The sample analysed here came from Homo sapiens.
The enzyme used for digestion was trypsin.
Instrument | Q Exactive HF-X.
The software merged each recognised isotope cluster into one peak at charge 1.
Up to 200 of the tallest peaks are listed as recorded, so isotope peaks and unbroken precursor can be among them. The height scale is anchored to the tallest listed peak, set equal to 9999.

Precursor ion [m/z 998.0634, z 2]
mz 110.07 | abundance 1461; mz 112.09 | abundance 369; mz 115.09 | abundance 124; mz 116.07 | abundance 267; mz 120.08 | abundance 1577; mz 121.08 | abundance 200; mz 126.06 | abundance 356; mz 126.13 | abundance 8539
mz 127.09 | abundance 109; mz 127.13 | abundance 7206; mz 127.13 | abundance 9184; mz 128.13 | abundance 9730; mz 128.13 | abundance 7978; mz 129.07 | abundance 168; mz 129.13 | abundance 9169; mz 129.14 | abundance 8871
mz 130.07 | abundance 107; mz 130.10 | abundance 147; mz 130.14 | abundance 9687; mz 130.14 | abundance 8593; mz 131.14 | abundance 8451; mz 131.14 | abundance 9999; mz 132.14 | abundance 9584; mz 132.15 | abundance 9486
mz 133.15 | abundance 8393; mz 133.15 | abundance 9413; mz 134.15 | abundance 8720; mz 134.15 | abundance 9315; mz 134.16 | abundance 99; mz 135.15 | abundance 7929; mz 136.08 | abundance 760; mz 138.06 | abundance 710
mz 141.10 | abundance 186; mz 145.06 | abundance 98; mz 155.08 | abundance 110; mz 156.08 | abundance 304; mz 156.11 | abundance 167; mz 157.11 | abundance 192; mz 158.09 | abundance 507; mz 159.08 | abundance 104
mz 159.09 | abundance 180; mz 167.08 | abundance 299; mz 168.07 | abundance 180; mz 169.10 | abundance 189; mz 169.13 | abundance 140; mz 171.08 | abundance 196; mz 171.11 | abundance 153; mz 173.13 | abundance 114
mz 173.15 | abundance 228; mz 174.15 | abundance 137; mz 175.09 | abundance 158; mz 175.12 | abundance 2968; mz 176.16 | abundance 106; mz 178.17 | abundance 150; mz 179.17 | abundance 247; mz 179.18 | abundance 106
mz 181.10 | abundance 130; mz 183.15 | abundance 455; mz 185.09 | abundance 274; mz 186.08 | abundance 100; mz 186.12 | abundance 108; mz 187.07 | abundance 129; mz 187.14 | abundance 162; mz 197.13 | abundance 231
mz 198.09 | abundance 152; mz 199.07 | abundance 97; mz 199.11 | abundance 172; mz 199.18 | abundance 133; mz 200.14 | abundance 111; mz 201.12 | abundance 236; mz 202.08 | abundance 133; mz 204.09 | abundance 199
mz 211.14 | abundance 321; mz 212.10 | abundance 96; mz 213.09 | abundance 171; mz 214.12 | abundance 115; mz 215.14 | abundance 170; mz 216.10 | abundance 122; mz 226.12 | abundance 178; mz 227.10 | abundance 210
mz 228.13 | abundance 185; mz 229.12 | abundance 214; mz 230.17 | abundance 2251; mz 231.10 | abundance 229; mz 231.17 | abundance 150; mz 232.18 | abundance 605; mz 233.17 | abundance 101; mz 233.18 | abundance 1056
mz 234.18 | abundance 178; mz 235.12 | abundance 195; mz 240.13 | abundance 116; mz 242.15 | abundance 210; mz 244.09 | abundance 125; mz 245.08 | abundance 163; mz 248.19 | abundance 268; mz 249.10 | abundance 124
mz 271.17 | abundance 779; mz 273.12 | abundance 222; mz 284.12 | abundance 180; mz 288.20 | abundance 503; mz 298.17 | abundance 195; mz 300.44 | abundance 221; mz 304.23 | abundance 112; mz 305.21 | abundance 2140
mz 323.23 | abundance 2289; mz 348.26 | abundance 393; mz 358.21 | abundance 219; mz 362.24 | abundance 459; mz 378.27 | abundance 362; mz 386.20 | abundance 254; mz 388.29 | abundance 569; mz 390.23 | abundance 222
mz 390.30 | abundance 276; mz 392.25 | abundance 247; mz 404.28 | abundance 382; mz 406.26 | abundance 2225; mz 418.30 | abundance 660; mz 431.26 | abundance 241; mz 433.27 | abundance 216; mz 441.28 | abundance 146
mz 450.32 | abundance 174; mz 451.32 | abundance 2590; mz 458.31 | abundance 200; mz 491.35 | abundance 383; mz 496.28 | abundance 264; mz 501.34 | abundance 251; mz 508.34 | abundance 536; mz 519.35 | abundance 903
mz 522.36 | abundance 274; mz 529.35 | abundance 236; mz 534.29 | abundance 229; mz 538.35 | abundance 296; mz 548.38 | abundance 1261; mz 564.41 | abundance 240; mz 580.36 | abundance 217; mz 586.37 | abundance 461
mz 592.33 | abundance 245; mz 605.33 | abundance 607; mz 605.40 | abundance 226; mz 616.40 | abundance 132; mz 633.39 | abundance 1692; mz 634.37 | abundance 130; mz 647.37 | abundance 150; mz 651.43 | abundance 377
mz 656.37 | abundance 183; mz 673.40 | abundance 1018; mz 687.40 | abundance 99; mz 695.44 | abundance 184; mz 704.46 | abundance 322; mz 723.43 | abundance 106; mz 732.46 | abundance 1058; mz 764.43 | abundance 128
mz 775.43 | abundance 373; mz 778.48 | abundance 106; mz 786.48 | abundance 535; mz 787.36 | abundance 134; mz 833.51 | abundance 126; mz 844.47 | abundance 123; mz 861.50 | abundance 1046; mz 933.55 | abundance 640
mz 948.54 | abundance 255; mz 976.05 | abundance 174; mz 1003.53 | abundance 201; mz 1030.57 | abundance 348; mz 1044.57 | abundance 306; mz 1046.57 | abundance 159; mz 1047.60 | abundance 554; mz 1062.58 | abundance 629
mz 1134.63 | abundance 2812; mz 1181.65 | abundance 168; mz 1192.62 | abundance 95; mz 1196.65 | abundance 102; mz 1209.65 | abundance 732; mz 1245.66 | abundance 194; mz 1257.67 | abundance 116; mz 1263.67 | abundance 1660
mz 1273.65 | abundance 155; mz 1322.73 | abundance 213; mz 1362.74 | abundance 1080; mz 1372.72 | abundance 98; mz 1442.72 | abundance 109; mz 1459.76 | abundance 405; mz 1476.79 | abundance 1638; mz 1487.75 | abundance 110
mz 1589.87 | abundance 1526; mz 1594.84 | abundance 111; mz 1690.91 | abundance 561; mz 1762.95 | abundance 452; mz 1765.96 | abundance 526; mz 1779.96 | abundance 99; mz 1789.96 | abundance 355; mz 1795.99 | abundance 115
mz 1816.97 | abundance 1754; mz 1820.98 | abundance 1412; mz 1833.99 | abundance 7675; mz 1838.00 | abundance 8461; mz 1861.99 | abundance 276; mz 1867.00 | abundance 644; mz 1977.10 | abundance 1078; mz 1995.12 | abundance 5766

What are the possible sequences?
[TMTpro]-TLNVESNFISGAGILR, 99%

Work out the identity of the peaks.
R-NH3 immonium (112.09) | F immonium (120.08) | F immonium M+1 (121.08) | tag reporter (126.13) | tag reporter (127.13) | tag reporter (127.13) | tag reporter (128.13) | tag reporter (128.13) | tag reporter (129.13) | tag reporter (129.14) | tag reporter (130.14) | tag reporter (130.14) | tag reporter (131.14) | tag reporter (131.14) | tag reporter (132.14) | tag reporter (132.15) | tag reporter (133.15) | tag reporter (133.15) | tag reporter (134.15) | tag reporter (134.15) | tag reporter (134.16) | tag reporter (135.15) | y1-H2O (157.11) | y1-NH3 (158.09) | y1 (175.12) | int SGA-H2O (198.09) | int SGA (216.10) | int AGI (242.15) | y2-NH3 (271.17) | int SGAG (273.12) | y2 (288.20) | intact tag (305.21) | a1 (378.27) | b1 (406.26) | y4-NH3 (441.28) | y4 (458.31) | a2 (491.35) | b2-H2O (501.34) | b2 (519.35) | y5 (529.35) | y6 (586.37) | a3 (605.40) | b3 (633.39) | y7-NH3 (656.37) | y7 (673.40) | a4 (704.46) | b4 (732.46) | y8 (786.48) | a5 (833.51) | b5-NH3 (844.47) | b5 (861.50) | y9 (933.55) | b6 (948.54) | y10-NH3 (1030.57) | b7-H2O (1044.57) | y10 (1047.60) | b7 (1062.58) | y11 (1134.63) | a8 (1181.65) | b8-NH3 (1192.62) | b8 (1209.65) | y12-H2O (1245.66) | y12 (1263.67) | b9 (1322.73) | y13 (1362.74) | y14-NH3 (1459.76) | y14 (1476.79) | y15 (1589.87) | b13 (1594.84) | b14-NH3 (1690.91) | precursor (1995.12)